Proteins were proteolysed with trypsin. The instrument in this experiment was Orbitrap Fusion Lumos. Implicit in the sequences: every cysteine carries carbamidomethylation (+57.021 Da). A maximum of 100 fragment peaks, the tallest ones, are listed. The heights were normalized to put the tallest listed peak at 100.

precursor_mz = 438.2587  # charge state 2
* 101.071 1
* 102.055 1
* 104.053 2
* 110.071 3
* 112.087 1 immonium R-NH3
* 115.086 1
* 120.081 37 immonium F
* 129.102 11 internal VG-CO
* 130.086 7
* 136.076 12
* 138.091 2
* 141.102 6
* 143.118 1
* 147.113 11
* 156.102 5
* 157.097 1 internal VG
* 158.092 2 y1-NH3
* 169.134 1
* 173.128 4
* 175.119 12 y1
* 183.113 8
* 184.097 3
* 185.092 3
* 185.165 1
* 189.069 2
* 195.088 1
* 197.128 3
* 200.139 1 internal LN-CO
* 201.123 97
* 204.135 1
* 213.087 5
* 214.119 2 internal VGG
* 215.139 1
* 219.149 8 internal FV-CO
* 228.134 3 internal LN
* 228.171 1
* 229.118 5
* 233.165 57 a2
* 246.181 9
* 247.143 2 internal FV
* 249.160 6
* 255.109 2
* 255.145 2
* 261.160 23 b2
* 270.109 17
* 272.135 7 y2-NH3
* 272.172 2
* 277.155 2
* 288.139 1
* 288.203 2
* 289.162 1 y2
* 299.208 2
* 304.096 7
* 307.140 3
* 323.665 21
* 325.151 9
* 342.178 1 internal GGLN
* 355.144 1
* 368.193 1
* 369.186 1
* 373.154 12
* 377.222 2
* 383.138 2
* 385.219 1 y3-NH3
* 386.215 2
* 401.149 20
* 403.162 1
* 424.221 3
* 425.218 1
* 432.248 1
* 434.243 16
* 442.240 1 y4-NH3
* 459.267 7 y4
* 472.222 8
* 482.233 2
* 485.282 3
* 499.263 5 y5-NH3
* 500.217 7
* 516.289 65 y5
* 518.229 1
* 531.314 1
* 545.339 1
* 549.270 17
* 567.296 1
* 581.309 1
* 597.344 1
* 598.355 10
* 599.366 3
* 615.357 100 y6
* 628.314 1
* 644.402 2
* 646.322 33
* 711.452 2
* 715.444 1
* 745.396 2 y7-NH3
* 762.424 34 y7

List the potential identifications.
- IFVGGLNR (0.99)

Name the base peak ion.
The peak at m/z 615.357 is the ion y6, which here means the last 6 residues (VGGLNR), charge 1+.

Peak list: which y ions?
y1, y2, y4, y5, y6 and y7.

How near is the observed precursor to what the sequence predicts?
The calculated m/z equals 438.2585; accordingly, the error equals +0.4 ppm.

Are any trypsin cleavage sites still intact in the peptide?
Zero missed sites.